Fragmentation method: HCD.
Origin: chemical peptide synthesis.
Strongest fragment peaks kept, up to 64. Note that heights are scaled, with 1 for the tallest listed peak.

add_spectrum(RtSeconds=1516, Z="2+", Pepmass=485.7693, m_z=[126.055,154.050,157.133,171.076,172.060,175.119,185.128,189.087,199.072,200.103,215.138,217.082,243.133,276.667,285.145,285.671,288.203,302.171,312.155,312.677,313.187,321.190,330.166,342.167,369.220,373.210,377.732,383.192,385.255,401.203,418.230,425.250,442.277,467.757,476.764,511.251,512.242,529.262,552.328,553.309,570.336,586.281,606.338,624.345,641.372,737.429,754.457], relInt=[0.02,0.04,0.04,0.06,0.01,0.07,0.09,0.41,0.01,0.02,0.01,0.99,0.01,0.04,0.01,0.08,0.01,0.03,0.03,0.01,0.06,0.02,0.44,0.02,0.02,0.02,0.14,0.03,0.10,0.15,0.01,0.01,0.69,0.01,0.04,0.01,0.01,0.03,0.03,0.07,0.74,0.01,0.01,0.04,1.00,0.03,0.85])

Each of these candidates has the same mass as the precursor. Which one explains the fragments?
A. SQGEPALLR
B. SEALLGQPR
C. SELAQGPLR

Result: C, SELAQGPLR.

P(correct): 0.99
Matched peaks:
y(6)	641.372
b(2)	217.082
y(7)	754.457
y(5)	570.336
y(4)	442.277
b(3)	330.166
a(2)	189.087
b(4)	401.203
y(7)^2+	377.732
y(3)	385.255
int(LA)	185.128
y(5)^2+	285.671
y(5)-NH3	553.309
y(1)	175.119
int(LAQ)	313.187
int(LA-CO)	157.133
y(6)-NH3	624.345
prec-H2O^2+	476.764
y(7)-NH3	737.429
b(3)-H2O	312.155
b(4)-H2O	383.192
a(3)	302.171
b(5)	529.262
a(4)	373.210
y(7)-NH3^2+	369.220
int(AQ)	200.103
y(6)^2+	321.190
b(5)-H2O	511.251
y(4)-NH3	425.250
int(EL)	243.133
int(EL-CO)	215.138
y(6)-NH3^2+	312.677
b(2)-H2O	199.072
y(2)	288.203
b(6)	586.281